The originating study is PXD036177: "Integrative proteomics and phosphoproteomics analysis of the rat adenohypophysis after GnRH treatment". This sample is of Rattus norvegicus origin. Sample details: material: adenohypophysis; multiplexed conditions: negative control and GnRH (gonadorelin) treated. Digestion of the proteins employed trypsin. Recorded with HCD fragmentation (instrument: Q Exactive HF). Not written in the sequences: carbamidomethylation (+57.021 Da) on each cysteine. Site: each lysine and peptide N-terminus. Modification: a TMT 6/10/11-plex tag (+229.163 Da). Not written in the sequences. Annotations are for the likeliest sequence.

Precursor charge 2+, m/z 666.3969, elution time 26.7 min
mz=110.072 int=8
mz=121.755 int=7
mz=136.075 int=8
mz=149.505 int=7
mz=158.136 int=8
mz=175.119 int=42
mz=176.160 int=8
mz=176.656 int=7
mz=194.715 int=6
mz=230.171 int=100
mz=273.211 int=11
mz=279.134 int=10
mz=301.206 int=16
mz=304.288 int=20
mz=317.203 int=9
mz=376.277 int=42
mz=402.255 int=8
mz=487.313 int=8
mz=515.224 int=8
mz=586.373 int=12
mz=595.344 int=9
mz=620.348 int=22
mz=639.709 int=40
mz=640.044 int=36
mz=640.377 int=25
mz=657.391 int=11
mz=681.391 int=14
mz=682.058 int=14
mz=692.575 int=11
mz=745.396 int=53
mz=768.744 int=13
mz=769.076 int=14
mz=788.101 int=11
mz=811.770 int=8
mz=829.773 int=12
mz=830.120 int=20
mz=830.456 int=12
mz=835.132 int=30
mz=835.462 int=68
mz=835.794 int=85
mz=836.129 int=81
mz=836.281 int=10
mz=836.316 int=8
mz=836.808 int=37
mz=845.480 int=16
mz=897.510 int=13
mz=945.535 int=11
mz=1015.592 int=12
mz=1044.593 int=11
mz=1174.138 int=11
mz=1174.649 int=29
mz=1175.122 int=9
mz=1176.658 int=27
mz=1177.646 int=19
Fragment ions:
- y1, 175.12
- cleaved tag, 230.17
- b1, 317.20
- b3, 487.31
- b4, 586.37
- precursor-H2O++, 657.39
- y8, 845.48
- b8, 945.54
- y10, 1015.59
- b9, 1044.59
First choice: SGIVQSGSVIR - 90%
Modified residues: only the fixed ones | Chemical formula: C54[13C]4H103N16[15N]O18 | Error: +1.6 ppm | Matched intensity: 20% | Cleavages seen: 6 of 10 | Stretches of unproven order: G2-I3, Q5-S8